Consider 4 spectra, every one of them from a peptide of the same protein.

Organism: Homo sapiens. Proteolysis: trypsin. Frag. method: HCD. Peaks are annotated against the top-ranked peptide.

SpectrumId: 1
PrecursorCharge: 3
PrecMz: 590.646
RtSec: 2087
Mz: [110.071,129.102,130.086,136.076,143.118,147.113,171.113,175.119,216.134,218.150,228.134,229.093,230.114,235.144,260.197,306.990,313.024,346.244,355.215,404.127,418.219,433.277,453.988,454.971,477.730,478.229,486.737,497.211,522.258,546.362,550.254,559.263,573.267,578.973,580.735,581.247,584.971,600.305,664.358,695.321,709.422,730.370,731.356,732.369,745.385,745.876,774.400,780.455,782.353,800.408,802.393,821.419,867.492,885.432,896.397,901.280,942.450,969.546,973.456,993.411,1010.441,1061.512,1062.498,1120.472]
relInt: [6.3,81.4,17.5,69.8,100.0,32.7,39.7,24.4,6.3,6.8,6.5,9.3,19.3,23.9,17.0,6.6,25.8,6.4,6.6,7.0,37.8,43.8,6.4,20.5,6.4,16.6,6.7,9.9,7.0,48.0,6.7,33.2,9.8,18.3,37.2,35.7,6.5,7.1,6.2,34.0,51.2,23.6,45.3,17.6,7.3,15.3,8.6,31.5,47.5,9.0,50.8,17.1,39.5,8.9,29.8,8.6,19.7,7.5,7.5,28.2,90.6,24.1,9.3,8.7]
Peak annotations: y1-H2O+ (129.102) | y1-NH3+ (130.086) | Y immonium (136.076) | y1+ (147.113) | y2+ (218.150) | b5-H2O++ (235.144) | y3+ (346.244) | y6++ (355.215) | y4+ (433.277) | b10-H2O++ (486.737) | b11-H2O++ (522.258) | y5+ (546.362) | p-NH3+++ (584.971) | y6+ (709.422) | b7+ (731.356) | a8+ (774.400) | y7+ (780.455) | b8+ (802.393) | y16++ (821.419) | y8+ (867.492) | b9-H2O+ (885.432) | b11+ (1061.512)
First choice: KGLSTEDATSAYISKAK
Certainty: 99%

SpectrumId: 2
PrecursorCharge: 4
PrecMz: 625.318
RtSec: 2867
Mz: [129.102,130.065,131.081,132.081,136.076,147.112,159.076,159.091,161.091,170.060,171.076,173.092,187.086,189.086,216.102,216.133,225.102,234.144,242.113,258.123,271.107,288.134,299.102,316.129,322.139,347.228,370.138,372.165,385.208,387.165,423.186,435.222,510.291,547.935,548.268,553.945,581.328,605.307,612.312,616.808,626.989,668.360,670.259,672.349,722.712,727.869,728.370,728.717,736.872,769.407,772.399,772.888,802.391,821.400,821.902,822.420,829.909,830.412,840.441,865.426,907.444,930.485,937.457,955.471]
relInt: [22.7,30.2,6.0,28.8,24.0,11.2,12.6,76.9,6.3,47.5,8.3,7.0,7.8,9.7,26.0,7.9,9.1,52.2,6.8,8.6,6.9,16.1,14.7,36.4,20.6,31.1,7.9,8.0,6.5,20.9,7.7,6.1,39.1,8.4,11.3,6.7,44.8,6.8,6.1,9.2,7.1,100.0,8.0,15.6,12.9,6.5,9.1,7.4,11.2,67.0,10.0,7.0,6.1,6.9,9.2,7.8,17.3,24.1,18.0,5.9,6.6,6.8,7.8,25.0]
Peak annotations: y1-H2O+ (129.102) | int SA-CO (131.081) | Y immonium (136.076) | y1+ (147.112) | int SA (159.076) | W immonium (159.091) | int ST-CO (161.091) | int ST-H2O (171.076) | int AT (173.092) | int ST (189.086) | y2-H2O+ (216.133) | y2+ (234.144) | int AW (258.123) | a2+ (288.134) | b2+ (316.129) | int SAY (322.139) | y3+ (347.228) | int AWN (372.165) | y7++ (385.208) | b3+ (387.165) | int TSAY (423.186) | int SAYI (435.222) | y4+ (510.291) | y5+ (581.328) | y6+ (668.360) | b5-NH3+ (670.259) | y7+ (769.407) | b13++ (772.399) | b14-NH3++ (821.400) | b14-NH3++ isotope (821.902) | b14++ (829.909) | b14++ isotope (830.412) | y8+ (840.441) | b15++ (865.426) | b16-NH3++ (907.444) | y9-H2O+ (937.457) | y9+ (955.471)
First choice: WEAWNLKKGLSTEDATSAYISK
Certainty: 99%

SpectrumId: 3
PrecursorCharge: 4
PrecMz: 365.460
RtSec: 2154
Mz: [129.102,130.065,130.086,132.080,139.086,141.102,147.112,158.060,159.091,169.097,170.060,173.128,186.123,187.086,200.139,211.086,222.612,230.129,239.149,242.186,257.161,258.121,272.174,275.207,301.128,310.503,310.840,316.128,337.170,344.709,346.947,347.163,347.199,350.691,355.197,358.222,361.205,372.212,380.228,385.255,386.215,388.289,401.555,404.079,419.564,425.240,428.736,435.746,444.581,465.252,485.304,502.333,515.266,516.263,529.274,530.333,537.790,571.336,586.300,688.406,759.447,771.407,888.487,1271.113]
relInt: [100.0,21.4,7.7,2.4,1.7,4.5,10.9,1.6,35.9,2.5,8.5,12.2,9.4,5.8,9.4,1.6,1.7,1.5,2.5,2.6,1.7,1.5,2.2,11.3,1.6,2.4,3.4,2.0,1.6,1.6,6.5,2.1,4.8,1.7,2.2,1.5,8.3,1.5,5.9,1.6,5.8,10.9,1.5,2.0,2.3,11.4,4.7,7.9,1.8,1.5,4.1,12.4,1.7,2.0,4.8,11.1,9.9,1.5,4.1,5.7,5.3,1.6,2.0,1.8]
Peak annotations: y1-H2O+ (129.102) | y1-NH3+ (130.086) | y1+ (147.112) | W immonium (159.091) | b2-NH3+ (169.097) | b2+ (186.123) | int KA (200.139) | int AW-CO (230.129) | b3-H2O+ (239.149) | int LK (242.186) | b3+ (257.161) | int AW (258.121) | y2+ (275.207) | int WN (301.128) | int WE (316.128) | y5++ (344.709) | b6++ (350.691) | p-NH3++++ (361.205) | y6++ (380.228) | b4+ (385.255) | b7++ (386.215) | y3+ (388.289) | y9+++ (401.555) | y10+++ (425.240) | y7-H2O++ (435.746) | y4-NH3+ (485.304) | y4+ (502.333) | y8-NH3++ (529.274) | y8++ (537.790) | b5+ (571.336) | y5+ (688.406) | y6+ (759.447) | b7+ (771.407) | y7+ (888.487)
First choice: GKAKWEAWNLKK
Certainty: 99%

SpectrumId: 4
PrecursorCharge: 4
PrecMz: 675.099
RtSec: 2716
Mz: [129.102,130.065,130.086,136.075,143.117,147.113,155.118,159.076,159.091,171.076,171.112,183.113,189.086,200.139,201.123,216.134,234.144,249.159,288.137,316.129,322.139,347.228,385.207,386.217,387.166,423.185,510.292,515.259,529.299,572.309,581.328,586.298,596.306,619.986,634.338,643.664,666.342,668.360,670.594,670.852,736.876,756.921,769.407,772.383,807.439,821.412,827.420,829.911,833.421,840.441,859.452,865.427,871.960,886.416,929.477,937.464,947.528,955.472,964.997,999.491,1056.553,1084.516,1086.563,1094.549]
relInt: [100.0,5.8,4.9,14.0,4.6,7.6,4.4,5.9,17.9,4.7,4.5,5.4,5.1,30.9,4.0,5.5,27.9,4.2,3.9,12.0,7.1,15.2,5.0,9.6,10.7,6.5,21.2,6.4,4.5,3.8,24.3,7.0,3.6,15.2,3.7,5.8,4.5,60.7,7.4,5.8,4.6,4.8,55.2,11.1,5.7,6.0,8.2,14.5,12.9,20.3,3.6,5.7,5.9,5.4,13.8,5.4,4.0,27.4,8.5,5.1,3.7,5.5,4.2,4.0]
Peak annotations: y1-H2O+ (129.102) | y1-NH3+ (130.086) | Y immonium (136.075) | int GL-CO (143.117) | y1+ (147.113) | int SA (159.076) | W immonium (159.091) | int ST-H2O (171.076) | int GL (171.112) | b2-NH3+ (183.113) | int ST (189.086) | b2+ (200.139) | int LS (201.123) | y2-H2O+ (216.134) | y2+ (234.144) | int WE (316.129) | int SAY (322.139) | y3+ (347.228) | y7++ (385.207) | b3+ (386.217) | int WEA (387.166) | int TSAY (423.185) | y4+ (510.292) | b4+ (515.259) | y5+ (581.328) | b5+ (586.298) | b16+++ (619.986) | b17+++ (643.664) | y6+ (668.360) | p-H2O++++ (670.594) | p-NH3++++ (670.852) | b13++ (756.921) | y7+ (769.407) | b6+ (772.383) | b14++ (807.439) | y22+++ (833.421) | y8+ (840.441) | b15++ (871.960) | b7+ (886.416) | b16++ (929.477) | y9-H2O+ (937.464) | y9+ (955.472) | b17++ (964.997) | y19++ (1056.553) | y10+ (1084.516) | b20++ (1094.549)
First choice: AKWEAWNLKKGLSTEDATSAYISK
Certainty: 99%

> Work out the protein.
Acyl-CoA-binding domain-containing protein 7 (ACBD7, Q8N6N7).

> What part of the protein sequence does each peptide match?
GKAKWEAWNLKK (53-64), AKWEAWNLKKGLSTEDATSAYISK (55-78), WEAWNLKKGLSTEDATSAYISK (57-78), KGLSTEDATSAYISKAK (64-80).

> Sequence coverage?
32%, that is 28 of 88 residues.